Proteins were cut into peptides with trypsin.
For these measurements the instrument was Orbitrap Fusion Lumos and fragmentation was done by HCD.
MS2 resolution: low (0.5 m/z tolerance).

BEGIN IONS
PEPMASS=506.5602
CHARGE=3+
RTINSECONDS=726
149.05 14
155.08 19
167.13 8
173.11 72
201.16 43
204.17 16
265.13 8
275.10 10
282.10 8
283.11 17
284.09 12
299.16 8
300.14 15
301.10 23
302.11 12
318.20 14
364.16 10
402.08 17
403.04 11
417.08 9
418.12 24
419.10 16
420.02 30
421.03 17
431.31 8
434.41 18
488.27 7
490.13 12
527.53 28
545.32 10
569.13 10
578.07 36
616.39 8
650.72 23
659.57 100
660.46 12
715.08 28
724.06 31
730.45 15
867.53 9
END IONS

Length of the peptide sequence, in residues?
14 residues.

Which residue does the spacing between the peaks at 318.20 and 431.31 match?
The difference is 113.11, which corresponds to leucine or isoleucine (L/I), residue mass 113.08.

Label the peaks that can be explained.
| m/z | ion |
|---|---|
| 204.17 | y2 +GK |
| 318.20 | y3 +N |
| 431.31 | y4 +L |
| 545.32 | y5 +N |
| 616.39 | y6 +A |
| 730.45 | y7 +N |
| 867.53 | y8 +H |
| 434.41 | y8²⁺ |
| 527.53 | y10²⁺ +GE |
| 578.07 | y11²⁺ +T |
| 659.57 | y12²⁺ +M[Dioxidation] |
| 724.06 | y13²⁺ +E |
| 201.16 | b2 +AE |
| 364.16 | b3 +M[Dioxidation] |
| 300.14 | y3-H2O |
| 301.10 | y3-NH3 |
| 173.11 | a2 |

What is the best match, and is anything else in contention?
AEM[Dioxidation]TGEHNANLNGK
Reliability: 0.90
Competing matches: nothing close

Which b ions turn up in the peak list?
b2 and b3.